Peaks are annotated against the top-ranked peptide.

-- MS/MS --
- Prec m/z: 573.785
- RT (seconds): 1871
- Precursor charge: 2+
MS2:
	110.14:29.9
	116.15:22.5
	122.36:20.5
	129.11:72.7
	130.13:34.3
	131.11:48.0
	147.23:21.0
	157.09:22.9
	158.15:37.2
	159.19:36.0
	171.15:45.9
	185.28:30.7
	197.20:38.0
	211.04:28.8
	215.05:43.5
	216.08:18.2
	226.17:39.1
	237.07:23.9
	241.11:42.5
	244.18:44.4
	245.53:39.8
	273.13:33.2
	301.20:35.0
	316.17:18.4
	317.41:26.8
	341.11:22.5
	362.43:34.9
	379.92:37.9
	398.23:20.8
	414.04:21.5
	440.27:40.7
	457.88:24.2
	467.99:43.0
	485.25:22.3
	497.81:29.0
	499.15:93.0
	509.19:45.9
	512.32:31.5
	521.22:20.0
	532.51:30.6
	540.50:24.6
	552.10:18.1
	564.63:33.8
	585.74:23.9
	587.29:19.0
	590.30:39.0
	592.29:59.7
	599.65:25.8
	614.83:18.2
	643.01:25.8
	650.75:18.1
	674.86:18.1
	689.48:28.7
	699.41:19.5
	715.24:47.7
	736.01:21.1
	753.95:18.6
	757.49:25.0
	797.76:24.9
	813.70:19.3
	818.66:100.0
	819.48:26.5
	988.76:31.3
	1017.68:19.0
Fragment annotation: y1-18 at 129.11 | a2 at 131.11 | y1 at 147.23 | b5-18 at 440.27 | precursor-18^2 at 564.63 | y5 at 590.30 | y6 at 689.48 | y7 at 818.66 | y7 13C at 819.48 | y9 at 988.76
Proposed sequence: SAGIEVEDAQK
ID confidence: 98%
Mods: none | Explained intensity: 21% | Protein match: Deoxycytidylate deaminase, putative (DR_2631, Q9RR66) | Protein positions: 133-143 | Neutral mass: 1145.555 Da | Stretches of unproven order: S1-A2, G3-I4, E7-Q10

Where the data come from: For digestion, trypsin was used. Which fragmentation method? HCD. Fragment masses are of low resolution, good to about 0.5 m/z.